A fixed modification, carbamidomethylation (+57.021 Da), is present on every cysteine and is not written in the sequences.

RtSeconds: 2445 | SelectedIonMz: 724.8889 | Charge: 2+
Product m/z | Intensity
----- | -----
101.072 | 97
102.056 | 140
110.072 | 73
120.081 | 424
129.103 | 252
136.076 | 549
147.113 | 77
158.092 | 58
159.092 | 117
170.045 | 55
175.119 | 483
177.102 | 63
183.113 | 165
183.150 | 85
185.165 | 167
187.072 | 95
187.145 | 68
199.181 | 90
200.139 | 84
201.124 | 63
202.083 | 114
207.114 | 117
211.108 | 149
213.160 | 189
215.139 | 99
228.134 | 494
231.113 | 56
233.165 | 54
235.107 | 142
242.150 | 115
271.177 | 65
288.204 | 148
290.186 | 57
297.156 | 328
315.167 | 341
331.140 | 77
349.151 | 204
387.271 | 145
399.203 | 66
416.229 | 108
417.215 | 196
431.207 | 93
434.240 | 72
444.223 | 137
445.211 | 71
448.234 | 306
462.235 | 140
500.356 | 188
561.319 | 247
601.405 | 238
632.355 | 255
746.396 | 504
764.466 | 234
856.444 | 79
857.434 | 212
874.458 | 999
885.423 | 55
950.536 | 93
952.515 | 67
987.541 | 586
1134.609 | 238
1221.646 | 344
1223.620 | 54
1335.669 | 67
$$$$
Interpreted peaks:
874.458	y7
987.541	y8
746.396	y6
228.134	b2
175.119	y1
120.081	imm F
1221.646	y10
315.167	b3
297.156	b3-H2O
448.234	y3
632.355	y5
561.319	y4
1134.609	y9
857.434	y7-NH3
349.151	NSF internal
211.108	b2-NH3
288.204	y2
235.107	SF internal
462.235	b4
444.223	b4-H2O
207.114	SF-CO internal
242.150	IQ internal
202.083	NS internal
101.072	imm Q
431.207	y3-NH3
200.139	a2
331.140	NSF-H2O internal
434.240	a4
445.211	b4-NH3
271.177	y2-NH3
158.092	y1-NH3
Leading candidate: INSFIQNAICLR
Probability: 99%
Chemical formula: C63H105N19O18S | Monoisotopic mass: 1447.7606 Da | Precursor error: +1.8 ppm | Matched intensity: 65% | Backbone bonds with an ion: 10 of 11 | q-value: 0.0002 | Residues the ladder does not order: I1-N2

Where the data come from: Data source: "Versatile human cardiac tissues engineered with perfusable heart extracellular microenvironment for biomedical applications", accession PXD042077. Derived from Sus scrofa domesticus. Recorded for this sample: material: decellularized heart extracellular matrix hydrogel. The digestion used trypsin. Precursors were fragmented using HCD; instrument: Q Exactive HF.